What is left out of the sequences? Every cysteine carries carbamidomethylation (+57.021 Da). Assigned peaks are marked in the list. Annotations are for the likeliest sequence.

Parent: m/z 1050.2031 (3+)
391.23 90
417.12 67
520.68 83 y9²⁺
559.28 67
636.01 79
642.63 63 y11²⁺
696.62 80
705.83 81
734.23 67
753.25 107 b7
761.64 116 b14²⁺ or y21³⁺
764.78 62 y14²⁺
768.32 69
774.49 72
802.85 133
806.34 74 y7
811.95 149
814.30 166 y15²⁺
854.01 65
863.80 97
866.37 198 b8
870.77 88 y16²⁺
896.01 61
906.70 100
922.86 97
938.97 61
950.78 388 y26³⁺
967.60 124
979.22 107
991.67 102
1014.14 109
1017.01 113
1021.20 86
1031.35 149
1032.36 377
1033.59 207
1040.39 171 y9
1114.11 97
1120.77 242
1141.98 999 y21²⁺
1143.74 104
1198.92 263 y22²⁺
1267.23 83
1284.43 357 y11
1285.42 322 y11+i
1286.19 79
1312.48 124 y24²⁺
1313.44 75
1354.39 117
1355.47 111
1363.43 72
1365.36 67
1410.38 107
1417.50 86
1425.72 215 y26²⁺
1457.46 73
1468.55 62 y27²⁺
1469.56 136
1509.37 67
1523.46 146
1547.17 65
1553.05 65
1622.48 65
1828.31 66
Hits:
1. DPSPENLIGEEEVLVATAPFPHLSNLGFR [fairly confident]
Mods: none
Elemental formula: C142H218N36O45
Calculated monoisotopic mass: 3147.5877 Da
Precursor mass error: -0.1 ppm
Share of listed intensity explained: 45%
Bond coverage: 11 of 28
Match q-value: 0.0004
Organism: Ceratopteris richardii
Precursor neutral mass: 3147.587 Da

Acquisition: The sample analysed here came from Ceratopteris richardii. Recorded for this sample: run type: fraction series; material: frond extract; extract: native extract, size exclusion chromatography. The enzyme used for digestion was trypsin. Instrument for these spectra: Orbitrap Fusion. The fragment scans are low resolution (about ±0.5 m/z).